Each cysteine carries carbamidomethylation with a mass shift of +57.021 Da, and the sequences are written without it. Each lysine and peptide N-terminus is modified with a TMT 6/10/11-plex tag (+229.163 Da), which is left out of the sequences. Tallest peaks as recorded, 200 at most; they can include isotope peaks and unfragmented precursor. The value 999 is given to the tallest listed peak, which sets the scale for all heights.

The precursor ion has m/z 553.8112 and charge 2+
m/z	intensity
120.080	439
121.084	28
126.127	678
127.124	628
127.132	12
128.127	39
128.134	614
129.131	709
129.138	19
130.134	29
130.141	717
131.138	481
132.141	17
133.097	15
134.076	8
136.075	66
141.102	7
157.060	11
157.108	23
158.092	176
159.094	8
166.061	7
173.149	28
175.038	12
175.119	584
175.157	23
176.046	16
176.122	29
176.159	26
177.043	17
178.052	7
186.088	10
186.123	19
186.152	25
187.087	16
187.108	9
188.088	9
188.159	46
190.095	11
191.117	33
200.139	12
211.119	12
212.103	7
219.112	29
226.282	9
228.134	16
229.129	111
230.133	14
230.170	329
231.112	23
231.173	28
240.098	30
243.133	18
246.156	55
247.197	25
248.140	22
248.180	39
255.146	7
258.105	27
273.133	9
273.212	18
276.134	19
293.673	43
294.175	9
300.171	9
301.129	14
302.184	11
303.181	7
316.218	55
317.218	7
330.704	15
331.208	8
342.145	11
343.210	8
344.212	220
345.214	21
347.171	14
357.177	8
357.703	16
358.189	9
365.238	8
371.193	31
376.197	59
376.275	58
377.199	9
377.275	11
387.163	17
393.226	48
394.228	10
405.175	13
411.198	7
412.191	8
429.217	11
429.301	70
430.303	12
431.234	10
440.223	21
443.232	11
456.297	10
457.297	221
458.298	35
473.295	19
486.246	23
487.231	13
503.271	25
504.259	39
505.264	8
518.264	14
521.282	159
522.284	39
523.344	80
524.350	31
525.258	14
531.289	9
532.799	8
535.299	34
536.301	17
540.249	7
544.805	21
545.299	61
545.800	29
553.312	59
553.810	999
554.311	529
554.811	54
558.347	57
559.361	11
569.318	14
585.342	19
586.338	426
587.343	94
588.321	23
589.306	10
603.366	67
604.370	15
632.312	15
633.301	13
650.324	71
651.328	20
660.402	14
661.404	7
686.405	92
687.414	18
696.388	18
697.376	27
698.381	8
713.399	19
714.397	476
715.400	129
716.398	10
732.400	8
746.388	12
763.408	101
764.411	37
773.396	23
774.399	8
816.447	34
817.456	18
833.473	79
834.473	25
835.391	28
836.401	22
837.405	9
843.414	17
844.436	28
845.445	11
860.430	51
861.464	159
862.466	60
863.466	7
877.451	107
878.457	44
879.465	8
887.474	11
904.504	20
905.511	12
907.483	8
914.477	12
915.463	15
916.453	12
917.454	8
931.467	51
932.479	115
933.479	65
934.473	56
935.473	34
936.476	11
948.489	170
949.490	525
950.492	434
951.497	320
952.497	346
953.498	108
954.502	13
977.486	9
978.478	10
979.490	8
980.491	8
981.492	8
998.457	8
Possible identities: {"NLEQFAR": "99%"}
Molecular formula: C46[13C]4H80N13[15N]O14
Calculated monoisotopic mass: 1105.6083 Da
Cleavages seen: 6 of 6
Species: Homo sapiens
Peak annotations:
mz,ion
553.810,precursor(2+)
130.141,reporter ion
129.131,reporter ion
126.127,reporter ion
127.124,reporter ion
128.134,reporter ion
175.119,y(1)
554.311,precursor(2+) 13C
131.138,reporter ion
714.397,b(4)
120.080,imm(F)
586.338,b(3)
230.170,cleaved tag
457.297,b(2)
344.212,b(1)
158.092,y(1)-NH3
521.282,y(4)
861.464,b(5)
715.400,b(4) 13C
229.129,y(2)-NH3
763.408,y(6)
587.343,b(3) 13C
686.405,a(4)
833.473,a(5)
650.324,y(5)
429.301,a(2)
545.299,precursor-NH3(2+)
862.466,b(5) 13C
376.197,y(3)-NH3
558.347,a(3)
246.156,y(2)
316.218,a(1)
554.811,precursor(2+) 13C2
393.226,y(3)
128.127,reporter ion
522.284,y(4) 13C
504.259,y(4)-NH3
764.411,y(6) 13C
458.298,b(2) 13C
191.117,int. FA-CO
371.193,int. LEQ
219.112,int. FA
130.134,reporter ion
176.122,y(1) 13C
545.800,precursor-NH3(2+) 13C
844.436,b(5)-NH3
231.173,cleaved tag 13C
121.084,imm(F) 13C
697.376,b(4)-NH3
503.271,y(4)-H2O
834.473,a(5) 13C
157.108,y(1)-H2O
248.140,int. QF-CO
345.214,b(1) 13C
544.805,precursor-H2O(2+)
651.328,y(5) 13C
129.138,reporter ion
276.134,int. QF
687.414,a(4) 13C
696.388,b(4)-H2O
243.133,int. LE
387.163,int. EQF-H2O
132.141,reporter ion 13C
632.312,y(5)-H2O
347.171,int. QFA
569.318,b(3)-NH3
230.133,y(2)-NH3 13C
405.175,int. EQF
633.301,y(5)-NH3
746.388,y(6)-NH3
127.132,reporter ion
430.303,a(2) 13C
845.445,b(5)-NH3 13C
394.228,y(3) 13C
716.398,b(4) 13C2
377.199,y(3)-NH3 13C
698.381,b(4)-NH3 13C
505.264,y(4)-NH3 13C
159.094,y(1)-NH3 13C
317.218,a(1) 13C
863.466,b(5) 13C2

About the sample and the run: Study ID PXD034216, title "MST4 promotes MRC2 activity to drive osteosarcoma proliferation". The sample analysed here came from Homo sapiens. Recorded for this sample: strain: SaOS-2; material: osteosarcoma cells; tmt mix: MST4 overexpression and empty vector control, three replicates each. Digestion of the proteins employed trypsin. Instrument: Orbitrap Fusion; fragmentation: HCD.